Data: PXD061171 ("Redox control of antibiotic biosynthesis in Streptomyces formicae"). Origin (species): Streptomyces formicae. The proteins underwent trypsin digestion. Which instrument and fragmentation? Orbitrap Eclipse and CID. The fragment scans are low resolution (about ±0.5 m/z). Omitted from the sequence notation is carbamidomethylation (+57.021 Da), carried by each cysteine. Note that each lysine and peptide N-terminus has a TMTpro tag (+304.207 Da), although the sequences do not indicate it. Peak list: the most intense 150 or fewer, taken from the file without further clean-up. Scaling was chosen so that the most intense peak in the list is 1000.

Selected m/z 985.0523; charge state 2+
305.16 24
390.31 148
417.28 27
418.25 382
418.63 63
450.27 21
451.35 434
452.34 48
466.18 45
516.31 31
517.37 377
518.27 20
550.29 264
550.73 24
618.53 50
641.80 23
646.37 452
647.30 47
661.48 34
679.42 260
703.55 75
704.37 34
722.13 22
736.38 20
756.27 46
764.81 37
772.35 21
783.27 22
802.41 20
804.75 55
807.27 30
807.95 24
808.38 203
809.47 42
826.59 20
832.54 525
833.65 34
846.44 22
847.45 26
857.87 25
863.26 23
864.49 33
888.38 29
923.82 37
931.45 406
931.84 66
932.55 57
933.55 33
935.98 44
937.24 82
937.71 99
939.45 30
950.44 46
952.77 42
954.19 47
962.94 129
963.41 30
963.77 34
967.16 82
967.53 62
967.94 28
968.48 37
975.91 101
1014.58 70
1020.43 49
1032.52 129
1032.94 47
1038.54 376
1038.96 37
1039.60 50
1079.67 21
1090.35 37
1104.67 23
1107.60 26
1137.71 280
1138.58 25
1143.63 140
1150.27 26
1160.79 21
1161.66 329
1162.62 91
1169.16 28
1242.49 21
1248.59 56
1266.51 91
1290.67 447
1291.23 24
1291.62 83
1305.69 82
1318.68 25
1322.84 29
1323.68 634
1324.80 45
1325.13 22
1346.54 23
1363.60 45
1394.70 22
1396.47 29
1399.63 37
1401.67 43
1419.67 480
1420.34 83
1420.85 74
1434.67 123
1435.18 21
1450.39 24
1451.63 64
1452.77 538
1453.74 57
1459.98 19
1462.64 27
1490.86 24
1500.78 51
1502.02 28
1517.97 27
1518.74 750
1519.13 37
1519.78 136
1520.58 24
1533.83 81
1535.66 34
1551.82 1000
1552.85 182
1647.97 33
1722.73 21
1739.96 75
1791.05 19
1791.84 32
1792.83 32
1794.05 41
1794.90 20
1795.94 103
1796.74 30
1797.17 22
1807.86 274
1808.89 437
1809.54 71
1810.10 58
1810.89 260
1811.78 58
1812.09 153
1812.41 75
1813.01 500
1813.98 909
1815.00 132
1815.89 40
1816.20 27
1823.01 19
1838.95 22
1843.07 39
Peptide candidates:
1. IVEGEVTEEEVK 99%
Mods: only the fixed ones | Chemical formula: C74[13C]14H147N15[15N]4O30 | Bond coverage: 11 of 11 | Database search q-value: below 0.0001 | Protein match: CysO-cysteine peptidase (KY5_3053c, A0A291Q8M8) | Protein's organism: Streptomyces formicae | Observed mass: 1968.090 Da | Order not fixed by the main ion series: none
Annotation: y11 = 1551.82 | b11 = 1518.74 | y9 = 1323.68 | y10 = 1452.77 | b5 = 832.54 | b10 = 1419.67 | b3 = 646.37 | b9 = 1290.67 | y1 = 451.35 | b6 = 931.45 | b1 = 418.25 | b2 = 517.37 | y6 = 1038.54 | b8 = 1161.66 | y7 = 1137.71 | y2 = 550.29 | y3 = 679.42 | y4 = 808.38 | y11 isotope = 1552.85 | a1 = 390.31 | b8-H2O = 1143.63 | b7 = 1032.52 | y10-H2O = 1434.67 | precursor-H2O++ = 975.91 | b8 isotope = 1162.62 | y8 = 1266.51 | y9-H2O = 1305.69 | y11-H2O = 1533.83 | b4 = 703.55 | b7-H2O = 1014.58 | y10 isotope = 1453.74 | y8-H2O = 1248.59 | b11-H2O = 1500.78 | y1 isotope = 452.34 | b3 isotope = 647.30 | y9 isotope = 1324.80 | b10-H2O = 1401.67 | y4 isotope = 809.47 | y3-H2O = 661.48 | b4 isotope = 704.37 | b5 isotope = 833.65 | y7 isotope = 1138.58 | b2 isotope = 518.27